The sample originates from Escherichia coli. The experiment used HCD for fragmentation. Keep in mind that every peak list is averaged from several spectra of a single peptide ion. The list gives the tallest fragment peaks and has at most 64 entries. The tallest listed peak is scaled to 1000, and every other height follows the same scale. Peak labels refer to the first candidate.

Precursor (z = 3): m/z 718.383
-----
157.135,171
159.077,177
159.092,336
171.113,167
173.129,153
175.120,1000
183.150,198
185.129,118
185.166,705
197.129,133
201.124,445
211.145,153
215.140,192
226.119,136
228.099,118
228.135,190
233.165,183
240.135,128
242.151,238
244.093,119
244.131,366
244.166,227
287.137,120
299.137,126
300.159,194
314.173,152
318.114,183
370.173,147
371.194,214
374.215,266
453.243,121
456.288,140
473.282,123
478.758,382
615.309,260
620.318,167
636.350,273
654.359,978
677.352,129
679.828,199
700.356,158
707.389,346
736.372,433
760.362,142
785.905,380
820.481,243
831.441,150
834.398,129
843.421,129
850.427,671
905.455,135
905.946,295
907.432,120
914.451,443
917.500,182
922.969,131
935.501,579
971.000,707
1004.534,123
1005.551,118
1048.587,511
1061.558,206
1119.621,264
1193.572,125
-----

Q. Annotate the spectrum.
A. y1 +R 175.120, y6 843.421, y7^2 +I 478.758, y10^2 +ASD 615.309, y11^2 +E 679.828, y12^2 +L 736.372, y13^2 +V 785.905, y14^2 +E 850.427, y15^2 +Q 914.451, y16^2 +I 971.000, y15-18^2 905.455, y15-17^2 905.946, a2 185.166, internal LEA 314.173, internal IQE 371.194, internal IPY 374.215

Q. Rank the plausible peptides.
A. {"IVIQEVLEASDIPYRHDR": "confident"}

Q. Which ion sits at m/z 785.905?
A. m/z 785.905 is labelled y13^2, which refers to the last 13 residues (VLEASDIPYRHDR), charge 2+.

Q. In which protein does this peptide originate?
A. Putative gluconeogenesis factor (ybhK, P75767), residues 270 to 287.